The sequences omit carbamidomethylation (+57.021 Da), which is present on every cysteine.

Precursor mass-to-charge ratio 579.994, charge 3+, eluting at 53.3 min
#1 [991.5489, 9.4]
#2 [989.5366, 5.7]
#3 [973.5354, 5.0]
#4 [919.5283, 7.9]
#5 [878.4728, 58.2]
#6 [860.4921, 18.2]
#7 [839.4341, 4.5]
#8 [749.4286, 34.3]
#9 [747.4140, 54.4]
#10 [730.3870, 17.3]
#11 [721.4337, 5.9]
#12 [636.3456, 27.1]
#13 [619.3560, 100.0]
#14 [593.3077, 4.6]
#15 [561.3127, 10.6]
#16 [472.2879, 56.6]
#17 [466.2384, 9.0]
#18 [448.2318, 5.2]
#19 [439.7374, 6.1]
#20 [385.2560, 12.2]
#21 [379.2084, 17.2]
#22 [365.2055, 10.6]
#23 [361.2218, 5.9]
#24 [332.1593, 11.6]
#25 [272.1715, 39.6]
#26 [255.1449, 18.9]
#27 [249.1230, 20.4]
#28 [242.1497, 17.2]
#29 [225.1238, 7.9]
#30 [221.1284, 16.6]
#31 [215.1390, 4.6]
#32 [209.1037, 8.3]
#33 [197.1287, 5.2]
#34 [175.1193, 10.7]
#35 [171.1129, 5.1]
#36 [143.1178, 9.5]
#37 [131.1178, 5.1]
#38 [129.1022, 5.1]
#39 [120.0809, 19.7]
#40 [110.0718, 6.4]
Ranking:
#1 (ac)-AHKSIGLELQFSIPR - 0.90
#2 AHK(ac)SIGLELQFSIPR - 0.05
Same sequence; the site is what is uncertain.
Elemental formula: C79H128N22O22 | Cleavages seen: 11 of 14 | Protein match: CUB domain-containing protein 1 (CDCP1, Q9H5V8) | Location: 131-145 | Protein's organism: Homo sapiens
What each peak is (top candidate): 110.07 immonium H, 120.08 immonium F, 143.12 internal IG-CO, 171.11 internal IG, 175.12 y1, 242.15 internal LQ, 255.14 y2-NH3, 272.17 y2, 365.21 y6-H2O++, 379.21 b3, 385.26 y3, 439.74 b8++, 448.23 b4-H2O, 466.24 b4, 472.29 y4, 561.31 b5-H2O, 619.36 y5, 636.35 b6, 721.43 a7, 730.39 y6-NH3, 747.41 y6, 749.43 b7, 860.49 y7, 878.47 b8, 989.54 y8, 991.55 b9

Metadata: The sample comes from Homo sapiens. Digestion enzyme: trypsin. Precursor fragmentation: HCD.